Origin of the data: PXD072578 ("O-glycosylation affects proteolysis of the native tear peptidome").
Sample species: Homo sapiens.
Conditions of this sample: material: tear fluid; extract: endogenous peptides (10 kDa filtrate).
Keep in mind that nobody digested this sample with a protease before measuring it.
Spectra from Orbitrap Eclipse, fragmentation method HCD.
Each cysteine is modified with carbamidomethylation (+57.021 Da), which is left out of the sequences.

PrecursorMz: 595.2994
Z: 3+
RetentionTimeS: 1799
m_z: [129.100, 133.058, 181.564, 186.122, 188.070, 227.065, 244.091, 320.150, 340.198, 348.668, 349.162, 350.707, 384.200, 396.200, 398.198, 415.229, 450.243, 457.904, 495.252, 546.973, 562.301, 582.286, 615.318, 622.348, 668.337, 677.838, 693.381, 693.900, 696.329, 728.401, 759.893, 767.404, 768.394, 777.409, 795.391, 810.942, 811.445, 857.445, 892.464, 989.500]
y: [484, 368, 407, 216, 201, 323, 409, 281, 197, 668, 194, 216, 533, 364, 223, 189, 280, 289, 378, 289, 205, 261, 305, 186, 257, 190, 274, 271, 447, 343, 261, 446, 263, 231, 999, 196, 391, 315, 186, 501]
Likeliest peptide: AGKGMHGGVPGGKQFIEN
Estimated probability: 0.90
PTMs: none; Theoretical neutral mass: 1782.8835 Da; Error: -4.0 ppm; Share of listed intensity explained: 40%; Cleavages seen: 6 of 17; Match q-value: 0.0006; Observed mass: 1782.876 Da
Peak assignments: 133.058 (y_1) | 892.464 (y_8) | 989.500 (y_9) | 495.252 (y_9++) | 582.286 (b_6) | 320.150 (b_7++) | 696.329 (b_8) | 348.668 (b_8++) | 795.391 (b_9) | 398.198 (b_9++) | 244.091 (y_2-H2O) | 340.198 (internal-PGGK) | 615.318 (internal-PGGKQF)